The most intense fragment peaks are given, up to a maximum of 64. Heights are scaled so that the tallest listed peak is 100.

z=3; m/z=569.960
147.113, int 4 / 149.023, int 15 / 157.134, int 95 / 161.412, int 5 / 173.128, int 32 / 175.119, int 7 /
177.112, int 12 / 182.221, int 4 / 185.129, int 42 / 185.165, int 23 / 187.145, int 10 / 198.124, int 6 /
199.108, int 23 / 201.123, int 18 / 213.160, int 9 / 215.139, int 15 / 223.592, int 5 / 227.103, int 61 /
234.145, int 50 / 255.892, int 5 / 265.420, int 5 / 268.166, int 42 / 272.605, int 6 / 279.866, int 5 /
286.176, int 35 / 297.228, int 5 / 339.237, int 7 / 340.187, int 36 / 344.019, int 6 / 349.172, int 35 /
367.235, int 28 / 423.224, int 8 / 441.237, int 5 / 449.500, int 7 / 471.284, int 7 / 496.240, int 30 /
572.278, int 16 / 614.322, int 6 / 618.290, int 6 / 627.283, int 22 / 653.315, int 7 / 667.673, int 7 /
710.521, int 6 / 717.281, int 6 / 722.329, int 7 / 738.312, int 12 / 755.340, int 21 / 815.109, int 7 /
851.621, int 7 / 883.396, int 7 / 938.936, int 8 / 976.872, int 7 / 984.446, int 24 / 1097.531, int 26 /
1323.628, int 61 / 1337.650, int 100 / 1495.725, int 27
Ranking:
* ALTVPELTQQMFDSK [99%]
Modifications: none
Elemental formula: C75H122N18O25S
Theoretical neutral mass: 1706.8549 Da
Bond coverage: 12 of 14
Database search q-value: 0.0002
Measured neutral mass: 1706.858 Da
Order taken from the database: A1-L2, P5-E6
Fragment matches:
147.113, int 4 = y1+ / 149.023, int 15 = unassigned / 157.134, int 95 = a2+ / 161.412, int 5 = unassigned / 173.128, int 32 = int TV-CO / 175.119, int 7 = unassigned /
177.112, int 12 = unassigned / 182.221, int 4 = unassigned / 185.129, int 42 = b2+ / 185.165, int 23 = unassigned / 187.145, int 10 = int LT-CO / 198.124, int 6 = unassigned /
199.108, int 23 = int PE-CO / 201.123, int 18 = int TV / 213.160, int 9 = unassigned / 215.139, int 15 = int LT / 223.592, int 5 = unassigned / 227.103, int 61 = int PE /
234.145, int 50 = y2+ / 255.892, int 5 = unassigned / 265.420, int 5 = unassigned / 268.166, int 42 = b3-H2O+ / 272.605, int 6 = unassigned / 279.866, int 5 = unassigned /
286.176, int 35 = b3+ / 297.228, int 5 = unassigned / 339.237, int 7 = unassigned / 340.187, int 36 = int PEL / 344.019, int 6 = unassigned / 349.172, int 35 = y3+ /
367.235, int 28 = b4-H2O+ / 423.224, int 8 = unassigned / 441.237, int 5 = int PELT / 449.500, int 7 = unassigned / 471.284, int 7 = unassigned / 496.240, int 30 = y4+ /
572.278, int 16 = unassigned / 614.322, int 6 = unassigned / 618.290, int 6 = unassigned / 627.283, int 22 = y5+ / 653.315, int 7 = y11-H2O++ / 667.673, int 7 = unassigned /
710.521, int 6 = unassigned / 717.281, int 6 = unassigned / 722.329, int 7 = unassigned / 738.312, int 12 = y6-NH3+ / 755.340, int 21 = y6+ / 815.109, int 7 = unassigned /
851.621, int 7 = unassigned / 883.396, int 7 = y7+ / 938.936, int 8 = unassigned / 976.872, int 7 = unassigned / 984.446, int 24 = y8+ / 1097.531, int 26 = y9+ /
1323.628, int 61 = y11+ / 1337.650, int 100 = unassigned / 1495.725, int 27 = unassigned

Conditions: The sample comes from Mus musculus. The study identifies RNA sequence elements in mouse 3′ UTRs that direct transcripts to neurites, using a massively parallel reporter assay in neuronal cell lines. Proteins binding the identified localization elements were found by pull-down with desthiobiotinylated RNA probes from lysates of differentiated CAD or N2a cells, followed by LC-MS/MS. The sample: material: RNA pull-down eluate from differentiated neuronal cell lysate; extract: desthiobiotinylated RNA affinity purification. The proteins were cleaved with trypsin. Data acquired on Q Exactive HF. These are deconvoluted peaks, so an ion of higher charge, the precursor included, can appear at its 1+ m/z.